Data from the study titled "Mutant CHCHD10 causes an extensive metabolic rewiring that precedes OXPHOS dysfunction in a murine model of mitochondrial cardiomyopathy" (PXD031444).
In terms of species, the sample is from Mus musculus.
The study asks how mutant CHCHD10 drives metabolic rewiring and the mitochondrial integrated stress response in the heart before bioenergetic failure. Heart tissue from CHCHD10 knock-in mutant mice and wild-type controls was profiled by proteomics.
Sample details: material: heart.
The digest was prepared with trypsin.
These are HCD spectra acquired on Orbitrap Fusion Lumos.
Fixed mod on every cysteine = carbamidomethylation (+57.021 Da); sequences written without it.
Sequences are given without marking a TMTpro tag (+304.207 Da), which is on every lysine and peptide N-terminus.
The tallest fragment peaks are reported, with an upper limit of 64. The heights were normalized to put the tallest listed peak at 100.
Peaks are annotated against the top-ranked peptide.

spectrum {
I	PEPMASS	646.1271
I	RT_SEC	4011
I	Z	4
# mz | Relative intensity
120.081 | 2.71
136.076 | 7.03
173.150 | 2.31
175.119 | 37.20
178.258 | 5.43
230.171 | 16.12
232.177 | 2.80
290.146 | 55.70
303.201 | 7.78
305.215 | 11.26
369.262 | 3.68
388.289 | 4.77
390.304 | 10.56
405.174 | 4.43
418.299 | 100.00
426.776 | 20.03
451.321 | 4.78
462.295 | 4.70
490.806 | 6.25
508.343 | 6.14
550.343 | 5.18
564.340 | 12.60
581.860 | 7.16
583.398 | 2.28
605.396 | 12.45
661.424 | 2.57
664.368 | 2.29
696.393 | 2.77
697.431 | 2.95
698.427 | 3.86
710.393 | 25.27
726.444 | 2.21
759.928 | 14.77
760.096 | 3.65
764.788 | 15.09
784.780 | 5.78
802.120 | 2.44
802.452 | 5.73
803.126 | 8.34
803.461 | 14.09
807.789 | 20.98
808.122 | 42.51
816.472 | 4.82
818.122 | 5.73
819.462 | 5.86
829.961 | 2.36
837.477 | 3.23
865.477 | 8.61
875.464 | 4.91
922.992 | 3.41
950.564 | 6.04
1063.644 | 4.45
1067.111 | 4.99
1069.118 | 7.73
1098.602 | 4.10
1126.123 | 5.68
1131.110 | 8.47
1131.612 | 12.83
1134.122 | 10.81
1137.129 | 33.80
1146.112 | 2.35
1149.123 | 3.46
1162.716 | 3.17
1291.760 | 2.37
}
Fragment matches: 120.081: Imm-F | 136.076: Imm-Y | 175.119: y1 | 290.146: y2 | 305.215: tag ion | 369.262: b1++ | 405.174: y3 | 426.776: b2++ | 462.295: b3++ | 490.806: b4++ | 564.340: b5++ | 581.860: y7++ | 661.424: int. LKD | 710.393: b7++ | 726.444: b11+++ | 759.928: b8++ | 764.788: b12+++ | 803.126: b13+++ | 803.461: b13+++ isotope | 816.472: b9++ | 819.462: y4-H2O | 829.961: y11++ | 837.477: y4 | 865.477: y12++ | 922.992: y13++ | 950.564: y5 | 1063.644: y6 | 1162.716: y7 | 1291.760: y8
Peptide call: KDAGFYEVILKDDR (confidence 0.99)
Elemental formula: C99[13C]21H192N22[15N]6O33 | Share of listed intensity explained: 44% | Backbone bonds with an ion: 13 of 13 | Organism: Mus musculus | Observed mass: 2580.479 Da | Order not fixed by the main ion series: none